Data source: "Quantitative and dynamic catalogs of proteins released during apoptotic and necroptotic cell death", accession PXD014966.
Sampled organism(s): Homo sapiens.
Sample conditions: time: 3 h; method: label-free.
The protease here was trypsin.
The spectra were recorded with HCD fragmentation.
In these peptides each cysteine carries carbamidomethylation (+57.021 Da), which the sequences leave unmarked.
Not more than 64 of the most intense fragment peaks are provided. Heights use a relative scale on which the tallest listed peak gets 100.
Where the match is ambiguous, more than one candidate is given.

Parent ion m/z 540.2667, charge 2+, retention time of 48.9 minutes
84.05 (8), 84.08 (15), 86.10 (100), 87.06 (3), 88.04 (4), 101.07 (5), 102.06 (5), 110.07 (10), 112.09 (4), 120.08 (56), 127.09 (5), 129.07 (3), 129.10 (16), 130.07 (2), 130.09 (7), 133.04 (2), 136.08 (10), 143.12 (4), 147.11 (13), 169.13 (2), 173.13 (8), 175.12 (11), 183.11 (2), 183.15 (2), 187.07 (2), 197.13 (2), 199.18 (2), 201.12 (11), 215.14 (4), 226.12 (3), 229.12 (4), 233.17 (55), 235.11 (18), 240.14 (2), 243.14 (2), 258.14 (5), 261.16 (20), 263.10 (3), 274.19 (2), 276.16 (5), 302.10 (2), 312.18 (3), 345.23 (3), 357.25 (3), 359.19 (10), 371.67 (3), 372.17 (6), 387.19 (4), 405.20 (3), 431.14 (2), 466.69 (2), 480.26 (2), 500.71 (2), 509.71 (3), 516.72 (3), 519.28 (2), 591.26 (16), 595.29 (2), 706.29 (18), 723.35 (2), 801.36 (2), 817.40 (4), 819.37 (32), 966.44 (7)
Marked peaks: Imm-E-H2O (84.05); Imm-K-NH3 (84.08); Imm-L/I (86.10); Imm-D (88.04); Imm-E (102.06); Imm-F (120.08); y1-H2O (129.10); y1-NH3 (130.09); y1 (147.11); int. GE (187.07); int. LD-CO (201.12); int. LD (229.12); a2 (233.17); y2-H2O (258.14); b2 (261.16); y2 (276.16); int. DGE (302.10); y3-H2O (387.19); y3 (405.20); int. DGEE (431.14); y5 (591.26); y6 (706.29); y7-H2O (801.36); y7 (819.37); y8 (966.44)
Candidates, best first:
#1 LFLDGEEEK: 0.99
PTMs: none; Calculated mass: 1078.5183 Da; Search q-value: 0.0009; Order not shown by the fragments: G5-E6